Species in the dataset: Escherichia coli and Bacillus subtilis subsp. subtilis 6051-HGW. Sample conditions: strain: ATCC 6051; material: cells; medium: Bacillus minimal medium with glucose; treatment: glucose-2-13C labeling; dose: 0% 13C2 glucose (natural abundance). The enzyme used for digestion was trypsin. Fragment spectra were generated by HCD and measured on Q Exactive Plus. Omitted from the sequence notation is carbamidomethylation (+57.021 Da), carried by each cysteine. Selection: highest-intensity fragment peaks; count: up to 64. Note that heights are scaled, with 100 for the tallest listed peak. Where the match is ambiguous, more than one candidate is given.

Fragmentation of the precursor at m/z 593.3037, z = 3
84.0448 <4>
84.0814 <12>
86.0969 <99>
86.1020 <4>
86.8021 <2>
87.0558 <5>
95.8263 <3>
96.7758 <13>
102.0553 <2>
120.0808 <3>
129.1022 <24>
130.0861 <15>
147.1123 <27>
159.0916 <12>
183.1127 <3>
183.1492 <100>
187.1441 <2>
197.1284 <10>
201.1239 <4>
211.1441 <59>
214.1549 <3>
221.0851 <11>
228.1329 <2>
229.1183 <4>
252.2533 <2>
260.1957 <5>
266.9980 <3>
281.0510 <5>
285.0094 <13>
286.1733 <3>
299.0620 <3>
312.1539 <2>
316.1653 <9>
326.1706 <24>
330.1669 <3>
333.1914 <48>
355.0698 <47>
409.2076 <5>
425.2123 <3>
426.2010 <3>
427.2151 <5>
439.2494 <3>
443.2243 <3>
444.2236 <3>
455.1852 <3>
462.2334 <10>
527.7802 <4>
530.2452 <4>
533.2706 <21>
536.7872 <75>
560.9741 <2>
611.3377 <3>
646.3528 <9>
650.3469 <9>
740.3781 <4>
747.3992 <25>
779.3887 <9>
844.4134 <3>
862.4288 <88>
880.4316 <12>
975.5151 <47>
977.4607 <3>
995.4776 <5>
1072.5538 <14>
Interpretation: QLNSLNLDTENFEIK [99%]
PTMs: none | Monoisotopic mass: 1776.8894 Da | Mass error: -0.1 ppm | Share of listed intensity explained: 35% | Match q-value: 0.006 | Source protein: Uncharacterized protein YozI (yozI, O31838) | Location: 102-116 | Neutral mass: 1776.889 Da | Order not fixed by the main ion series: Q1-S4, L5-D8, N11-E13
Explained peaks:
immonium L/I: 86.10
y7-H2O: 862.43
y1: 147.11
y1-H2O: 129.10
y1-NH3: 130.09
y7: 880.43
immonium K-NH3: 84.08
y6: 779.39
y5: 650.35
y2: 260.20
immonium N: 87.06
immonium E-H2O: 84.04
int LDT: 330.17
immonium F: 120.08
a2: 214.15
b4: 443.22
b4-H2O: 425.21
b4-NH3: 426.20
y8-H2O: 977.46
immonium E: 102.06
int LDT-H2O: 312.15
Another precursor seems to contribute: LPIDTIAEWK/2 at m/z 593.33, with b2 211.14, y2 333.19, y3 462.23, y4 533.27, y5 646.35, y6 747.40, y8 975.52